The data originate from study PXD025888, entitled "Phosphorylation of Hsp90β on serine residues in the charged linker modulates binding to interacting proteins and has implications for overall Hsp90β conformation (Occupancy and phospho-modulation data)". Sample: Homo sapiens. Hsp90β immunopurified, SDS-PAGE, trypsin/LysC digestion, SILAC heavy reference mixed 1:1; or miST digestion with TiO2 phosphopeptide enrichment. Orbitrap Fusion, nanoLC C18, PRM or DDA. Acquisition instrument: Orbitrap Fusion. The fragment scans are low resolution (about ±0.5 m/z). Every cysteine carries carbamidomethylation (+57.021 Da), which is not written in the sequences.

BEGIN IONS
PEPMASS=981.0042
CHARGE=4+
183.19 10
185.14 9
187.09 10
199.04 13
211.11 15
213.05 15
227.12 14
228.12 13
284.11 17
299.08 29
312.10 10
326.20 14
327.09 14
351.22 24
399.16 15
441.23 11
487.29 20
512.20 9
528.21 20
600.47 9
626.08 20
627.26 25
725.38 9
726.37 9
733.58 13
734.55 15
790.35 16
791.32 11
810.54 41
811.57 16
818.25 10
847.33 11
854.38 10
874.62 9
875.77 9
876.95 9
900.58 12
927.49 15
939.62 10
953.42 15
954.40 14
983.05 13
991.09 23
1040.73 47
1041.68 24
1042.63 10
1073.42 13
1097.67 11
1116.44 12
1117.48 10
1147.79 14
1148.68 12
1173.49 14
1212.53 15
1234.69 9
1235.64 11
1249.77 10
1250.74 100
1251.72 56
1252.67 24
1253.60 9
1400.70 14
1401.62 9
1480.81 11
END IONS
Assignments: y11 1250.74, y11 iso1 1251.72, y9 or y18++ 1040.73, y7 810.54, a2 299.08, y3 351.22, y17++ 991.09, y11++ 626.08, y4 487.29, y7 iso1 811.57, b21-H2O++ or y21++ 1212.53, b8 953.42, y20++ 1147.79, b10 1173.49, b9 1116.44, b9 iso1 1117.48, y8 939.62, b7 854.38, y5 600.47, b6 725.38
Top candidate: YYPTAEEVYGPEVETIVQEEDTQPLTEPIIK(+8)PVK(+8) (99%)
Modifications: a heavy SILAC label on K31 and a heavy SILAC label on K34 | Chemical formula: C166[13C]12H274N34[15N]4O60 | Bonds covered: 13 of 33 | Source protein: 116 kDa U5 small nuclear ribonucleoprotein component (EFTUD2, Q15029) | Residues: 65-98 | Protein's organism: Homo sapiens